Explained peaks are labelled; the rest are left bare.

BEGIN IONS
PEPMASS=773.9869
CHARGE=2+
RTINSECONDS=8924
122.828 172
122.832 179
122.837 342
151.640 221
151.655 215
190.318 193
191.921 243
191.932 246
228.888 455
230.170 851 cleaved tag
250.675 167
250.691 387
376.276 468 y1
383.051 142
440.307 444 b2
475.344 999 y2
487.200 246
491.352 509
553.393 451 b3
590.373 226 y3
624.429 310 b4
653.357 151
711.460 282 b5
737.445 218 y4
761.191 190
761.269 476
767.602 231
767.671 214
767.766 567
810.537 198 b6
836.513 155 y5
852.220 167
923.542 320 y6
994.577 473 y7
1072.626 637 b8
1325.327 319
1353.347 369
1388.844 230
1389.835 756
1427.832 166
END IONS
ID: (tmt)-PILASVFDVK(tmt)
Chance of being right: 0.99
Modifications: a TMT 6/10/11-plex tag on the N-terminus and a TMT 6/10/11-plex tag on K10
Chemical formula: C68[13C]8H125N13[15N]2O18
Calculated monoisotopic mass: 1545.9536 Da
Precursor error: +3.6 ppm
Matched intensity: 44%
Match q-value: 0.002
Observed mass: 1545.959 Da

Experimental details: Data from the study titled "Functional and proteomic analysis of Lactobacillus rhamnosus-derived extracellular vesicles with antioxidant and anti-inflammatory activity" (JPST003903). The sample material stems from Lacticaseibacillus rhamnosus. Vesicles lysed in 8 M urea, reduced with DTT, alkylated with iodoacetamide, trypsin digested, C18 desalted, TMT 6-plex labelled and pooled; nano-LC on PepMap C18 50 cm, 180 min gradient, Orbitrap Exploris 480. The sample: strain: BS-Pro-8 (KCTC 15876BP); material: bacterial vesicles (extracellular vesicles and cell-derived vesicles, pooled); method: TMT 6-plex, nano-LC C18, Orbitrap Exploris 480; tmt channels: extracellular vesicles and cell-derived vesicles. Proteolytic enzyme: trypsin. Acquired with HCD fragmentation.